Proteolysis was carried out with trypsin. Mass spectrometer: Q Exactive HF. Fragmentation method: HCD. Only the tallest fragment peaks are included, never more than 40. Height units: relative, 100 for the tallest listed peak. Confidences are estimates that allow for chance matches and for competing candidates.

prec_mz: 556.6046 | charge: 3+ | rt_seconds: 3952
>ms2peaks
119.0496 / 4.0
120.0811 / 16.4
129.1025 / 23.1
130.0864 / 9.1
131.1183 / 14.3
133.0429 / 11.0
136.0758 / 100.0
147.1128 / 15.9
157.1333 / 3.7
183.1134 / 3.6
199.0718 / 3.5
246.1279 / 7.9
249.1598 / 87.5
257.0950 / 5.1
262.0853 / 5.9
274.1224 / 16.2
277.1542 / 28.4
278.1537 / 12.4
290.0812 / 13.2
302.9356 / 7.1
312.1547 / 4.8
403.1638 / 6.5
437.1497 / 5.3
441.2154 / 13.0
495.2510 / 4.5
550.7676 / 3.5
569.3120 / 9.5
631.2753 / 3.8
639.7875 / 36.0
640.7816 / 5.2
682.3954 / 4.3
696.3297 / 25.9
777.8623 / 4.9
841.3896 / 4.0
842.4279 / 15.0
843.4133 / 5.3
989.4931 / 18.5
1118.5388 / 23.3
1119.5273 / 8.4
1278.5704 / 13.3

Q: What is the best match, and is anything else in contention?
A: LYLC[Carbamidomethyl]EFC[Carbamidomethyl]LKYMK (0.99)

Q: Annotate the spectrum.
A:
  147.1128 y1 +K
  278.1537 y2 +M
  441.2154 y3 +Y
  569.3120 y4 +K
  682.3954 y5 +L
  842.4279 y6 +C[Carbamidomethyl]
  989.4931 y7 +F
  495.2510 y7^2
  1118.5388 y8 +E
  1278.5704 y9 +C[Carbamidomethyl]
  639.7875 y9^2
  696.3297 y10^2 +L
  777.8623 y11^2 +Y
  277.1542 b2 +LY
  129.1025 y1-18
  130.0864 y1-17
  550.7676 y8-18^2
  631.2753 y9-17^2
  249.1598 a2
  246.1279 int. LC[Carbamidomethyl]-28
  262.0853 int. C[Carbamidomethyl]E-28
  274.1224 int. LC[Carbamidomethyl]
  290.0812 int. C[Carbamidomethyl]E
  403.1638 int. LC[Carbamidomethyl]E
  437.1497 int. C[Carbamidomethyl]EF
  120.0811 F immonium
  133.0429 C(cam) immonium
  136.0758 Y immonium

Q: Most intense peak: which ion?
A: The ion Y immonium accounts for m/z 136.0758: the immonium ion of tyrosine.

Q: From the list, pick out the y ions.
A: y1, y2, y3, y4, y5, y6, y7, y8, y9, y10 and y11.

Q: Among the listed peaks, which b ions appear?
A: b2.

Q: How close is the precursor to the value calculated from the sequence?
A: Computed m/z 556.6047, giving -0.1 ppm error.